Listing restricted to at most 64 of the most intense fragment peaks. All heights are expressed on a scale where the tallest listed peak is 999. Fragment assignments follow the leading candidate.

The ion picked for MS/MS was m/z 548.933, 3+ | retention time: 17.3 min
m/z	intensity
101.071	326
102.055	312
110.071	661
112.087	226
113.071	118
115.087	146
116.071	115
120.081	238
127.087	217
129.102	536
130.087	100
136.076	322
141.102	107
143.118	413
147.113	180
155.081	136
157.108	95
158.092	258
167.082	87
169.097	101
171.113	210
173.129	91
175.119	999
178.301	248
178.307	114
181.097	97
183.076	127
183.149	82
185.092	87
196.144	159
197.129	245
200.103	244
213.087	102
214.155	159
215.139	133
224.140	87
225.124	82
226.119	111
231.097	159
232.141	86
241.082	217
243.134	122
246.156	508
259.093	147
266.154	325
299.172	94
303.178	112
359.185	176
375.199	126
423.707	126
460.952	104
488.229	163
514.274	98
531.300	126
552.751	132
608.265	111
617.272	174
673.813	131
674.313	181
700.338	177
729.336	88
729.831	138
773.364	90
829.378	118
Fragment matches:
- 101.071: Imm-Q
- 102.055: Imm-E
- 112.087: Imm-R-NH3
- 143.118: a2
- 157.108: y1-H2O
- 158.092: y1-NH3
- 171.113: b2
- 175.119: y1
- 246.156: y2
- 266.154: y4 2+
- 299.172: b3
- 359.185: y6 2+
- 375.199: y3
- 423.707: y7 2+
- 488.229: y8 2+
- 514.274: y4-NH3
- 531.300: y4
- 552.751: y9 2+
- 608.265: y10-H2O 2+
- 617.272: y10 2+
- 673.813: y11 2+
- 674.313: y11 2+ isotope
- 700.338: y6-NH3
- 729.336: y12-NH3 2+
- 729.831: y12-NH3 2+ isotope
- 773.364: y13 2+
- 829.378: y7-NH3
Suggested sequence: VAQLEEEEADREAR (almost certain)
Mods: none
Intensity explained: 49%
Backbone bonds with an ion: 12 of 13
Measured neutral mass: 1643.777 Da
Order not fixed by the main ion series: A9-D10

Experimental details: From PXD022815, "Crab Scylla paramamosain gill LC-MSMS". organism=Scylla paramamosain. Digest: trypsin. These are HCD spectra acquired on Orbitrap Fusion Lumos.